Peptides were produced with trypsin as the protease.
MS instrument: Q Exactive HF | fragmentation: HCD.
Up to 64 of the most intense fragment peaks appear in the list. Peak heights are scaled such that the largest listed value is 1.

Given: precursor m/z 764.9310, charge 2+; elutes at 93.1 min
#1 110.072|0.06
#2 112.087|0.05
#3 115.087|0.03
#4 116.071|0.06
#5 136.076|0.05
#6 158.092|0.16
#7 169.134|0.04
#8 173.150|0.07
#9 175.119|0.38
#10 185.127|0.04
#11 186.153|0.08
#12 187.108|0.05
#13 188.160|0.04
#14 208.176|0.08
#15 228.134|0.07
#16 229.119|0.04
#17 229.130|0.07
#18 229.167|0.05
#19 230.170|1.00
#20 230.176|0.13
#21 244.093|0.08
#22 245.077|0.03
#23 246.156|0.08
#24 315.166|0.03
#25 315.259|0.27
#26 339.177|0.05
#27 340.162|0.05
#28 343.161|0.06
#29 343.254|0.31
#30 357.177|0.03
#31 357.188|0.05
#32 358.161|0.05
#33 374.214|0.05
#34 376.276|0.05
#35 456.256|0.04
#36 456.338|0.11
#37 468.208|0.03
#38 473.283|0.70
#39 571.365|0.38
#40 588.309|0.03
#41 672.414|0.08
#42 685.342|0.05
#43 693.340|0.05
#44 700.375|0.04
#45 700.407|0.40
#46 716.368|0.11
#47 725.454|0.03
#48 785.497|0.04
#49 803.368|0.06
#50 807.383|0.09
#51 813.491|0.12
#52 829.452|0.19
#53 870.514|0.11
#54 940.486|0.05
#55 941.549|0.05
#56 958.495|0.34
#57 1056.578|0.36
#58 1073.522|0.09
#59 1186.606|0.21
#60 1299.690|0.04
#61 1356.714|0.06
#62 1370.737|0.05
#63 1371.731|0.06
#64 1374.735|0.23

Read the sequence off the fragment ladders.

The precursor at m/z 764.9310, charge 2+, has a neutral mass of 1527.847 Da.

The y-ion series, read from the C-terminus, with a start of 19.018 (water plus a proton):
y1 175.119: +156.101 = R
y2 246.156: +71.037 = A
y3 374.214: +128.058 = Q
y4 473.283: +99.069 = V
y5 588.309: +115.026 = D
y ion 716.368: +128.059 = a gap, perhaps Q, or A + G
y ion 829.452: +113.084 = L/I
y ion 958.495: +129.043 = E
y ion 1073.522: +115.027 = D
y ion 1186.606: +113.084 = L/I
Final y -> MH+: 342.25 = L/I with the terminal +229.16

b series, N-terminal residue first, counted from a proton (1.007):
b1 343.254: +342.247 = L/I with the terminal +229.16
b2 456.338: +113.084 = L/I
b3 571.365: +115.027 = D
b4 700.407: +129.042 = E
b5 813.491: +113.084 = L/I
b6 870.514: +57.023 = G
b7 941.549: +71.035 = A
b8 1056.578: +115.029 = D

The match is (+229.16)-ILDEIGADVQAR (calculated mass 1527.846 Da). The mass differences alone cannot distinguish L from I.

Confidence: 99%
Peak assignments: y1 (175.119) | y2 (246.156) | y3 (374.214) | y4 (473.283) | y5 (588.309) | y7 (716.368) | y8 (829.452) | y9 (958.495) | y10 (1073.522) | y11 (1186.606) | b1 (343.254) | b2 (456.338) | b3 (571.365) | b4 (700.407) | b5 (813.491) | b6 (870.514) | b7 (941.549) | b8 (1056.578) | y1-NH3 (158.092) | y2-NH3 (229.130) | y3-NH3 (357.188) | y4-NH3 (456.256) | y9-H2O (940.486) | a1 (315.259) | a4 (672.414) | a5 (785.497) | int VQ (228.134) | int LD (229.119) | int GAD (244.093) | int DE (245.077) | int DVQ (343.161) | int IGAD (357.177) | int LDE (358.161) | immonium R-NH3 (112.087) | cleaved tag (230.170)